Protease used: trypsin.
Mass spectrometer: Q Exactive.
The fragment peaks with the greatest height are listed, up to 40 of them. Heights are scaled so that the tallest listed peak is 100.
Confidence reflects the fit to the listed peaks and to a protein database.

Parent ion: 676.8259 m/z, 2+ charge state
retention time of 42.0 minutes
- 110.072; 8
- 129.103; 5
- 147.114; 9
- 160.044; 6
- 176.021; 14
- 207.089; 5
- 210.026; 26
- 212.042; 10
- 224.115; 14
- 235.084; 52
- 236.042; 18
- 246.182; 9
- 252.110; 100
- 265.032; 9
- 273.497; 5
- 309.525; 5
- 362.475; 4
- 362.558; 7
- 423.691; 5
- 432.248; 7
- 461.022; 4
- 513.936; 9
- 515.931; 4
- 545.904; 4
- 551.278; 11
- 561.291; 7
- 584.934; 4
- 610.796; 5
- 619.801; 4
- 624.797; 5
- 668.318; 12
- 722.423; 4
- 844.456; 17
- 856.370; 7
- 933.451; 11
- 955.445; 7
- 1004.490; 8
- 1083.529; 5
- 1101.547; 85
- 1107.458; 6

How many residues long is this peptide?
13 residues long.

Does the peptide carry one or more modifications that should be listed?
No, nothing to report.

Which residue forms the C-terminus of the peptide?
It is lysine (K).

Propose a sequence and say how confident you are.
NHPAGSEVEGEVK (99%)

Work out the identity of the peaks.
110.072 (imm. H), 129.103 (y1-H2O), 147.114 (y1), 224.115 (a2), 235.084 (b2-NH3), 246.182 (y2), 252.110 (b2), 432.248 (y4), 551.278 (y11^2), 561.291 (y5), 610.796 (y12-H2O^2), 619.801 (y12^2), 668.318 (parent-NH3^2), 933.451 (y9), 1004.490 (y10), 1083.529 (y11-H2O), 1101.547 (y11)

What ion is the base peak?
For m/z 252.110, the assignment is b2: the first 2 residues (NH), charge 1+.

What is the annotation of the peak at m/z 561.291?
m/z 561.291 = y5; the last 5 residues (EGEVK), charge 1+.